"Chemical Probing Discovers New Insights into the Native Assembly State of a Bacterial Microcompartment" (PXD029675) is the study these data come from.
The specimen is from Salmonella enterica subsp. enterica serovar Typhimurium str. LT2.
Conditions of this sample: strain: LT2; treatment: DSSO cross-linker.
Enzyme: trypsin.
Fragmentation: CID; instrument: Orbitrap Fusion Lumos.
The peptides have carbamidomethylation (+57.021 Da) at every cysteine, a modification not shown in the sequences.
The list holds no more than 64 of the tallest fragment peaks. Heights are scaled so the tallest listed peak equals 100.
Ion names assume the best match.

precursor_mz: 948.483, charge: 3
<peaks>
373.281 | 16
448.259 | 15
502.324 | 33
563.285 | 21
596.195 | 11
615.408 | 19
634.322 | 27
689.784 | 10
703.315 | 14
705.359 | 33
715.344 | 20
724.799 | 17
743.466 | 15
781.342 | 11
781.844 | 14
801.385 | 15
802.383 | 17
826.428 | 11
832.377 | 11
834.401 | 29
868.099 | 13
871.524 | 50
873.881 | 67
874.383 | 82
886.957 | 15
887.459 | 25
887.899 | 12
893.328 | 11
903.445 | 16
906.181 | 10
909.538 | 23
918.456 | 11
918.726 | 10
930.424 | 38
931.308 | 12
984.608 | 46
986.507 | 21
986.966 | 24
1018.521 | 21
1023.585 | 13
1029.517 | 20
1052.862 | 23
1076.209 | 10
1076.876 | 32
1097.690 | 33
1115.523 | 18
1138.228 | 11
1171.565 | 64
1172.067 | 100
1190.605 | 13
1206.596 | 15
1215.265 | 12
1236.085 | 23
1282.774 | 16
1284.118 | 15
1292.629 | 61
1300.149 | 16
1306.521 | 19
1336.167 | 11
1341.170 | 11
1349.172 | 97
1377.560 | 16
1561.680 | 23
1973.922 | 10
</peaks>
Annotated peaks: y3 +LLK at 373.28 | y4 +E at 502.32 | y5 +I at 615.41 | y6 +Q at 743.47 | y7 +Q at 871.52 | y8 +I at 984.61 | y9 +L at 1097.69 | y11 +NA at 1282.77 | b5 at 596.20 | b8 +PAE at 893.33 | b12 at 1306.52 | b13 +A at 1377.56 | b15 +AI at 1561.68
Interpretation: ACGFCPAEANDIAAINALIQQIELLK
Chance of being right: 0.90
Competing matches: none close
Formula: C124H203N33O39S2; Share of listed intensity explained: 20%; Precursor neutral mass: 2842.427 Da; Residues the ladder does not order: A1-C5, P6-E8, A9-I12, A14-I15, N16-A17, L24-K26